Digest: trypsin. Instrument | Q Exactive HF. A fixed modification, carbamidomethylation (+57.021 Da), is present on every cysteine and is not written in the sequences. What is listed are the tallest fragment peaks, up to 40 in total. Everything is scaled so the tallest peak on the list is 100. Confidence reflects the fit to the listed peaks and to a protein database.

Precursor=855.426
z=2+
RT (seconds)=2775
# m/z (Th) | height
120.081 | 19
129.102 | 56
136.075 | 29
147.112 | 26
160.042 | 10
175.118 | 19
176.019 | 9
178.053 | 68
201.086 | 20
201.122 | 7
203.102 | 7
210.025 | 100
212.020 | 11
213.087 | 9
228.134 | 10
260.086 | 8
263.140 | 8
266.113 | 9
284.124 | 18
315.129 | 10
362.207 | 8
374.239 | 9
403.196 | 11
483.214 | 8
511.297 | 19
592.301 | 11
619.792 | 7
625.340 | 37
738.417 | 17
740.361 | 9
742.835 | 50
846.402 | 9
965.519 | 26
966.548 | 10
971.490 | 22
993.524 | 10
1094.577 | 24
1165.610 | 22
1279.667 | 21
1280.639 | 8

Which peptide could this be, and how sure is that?
ETAENAENLLNHNLK
Chance of being right: 0.99
Other possibilities: none found

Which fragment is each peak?
m/z 129.102: y1-H2O
m/z 147.112: y1
m/z 203.102: a2
m/z 213.087: b2-H2O
m/z 284.124: b3-H2O
m/z 315.129: AEN internal
m/z 374.239: y3
m/z 511.297: y4
m/z 625.340: y5
m/z 738.417: y6
m/z 846.402: precursor-H2O++
m/z 1094.577: y9
m/z 1165.610: y10
m/z 1279.667: y11

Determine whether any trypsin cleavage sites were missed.
Zero.

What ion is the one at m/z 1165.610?
The peak at m/z 1165.610 belongs to y10, i.e. the last 10 residues (AENLLNHNLK), charge 1+.

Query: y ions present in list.
y1, y3, y4, y5, y6, y9, y10 and y11.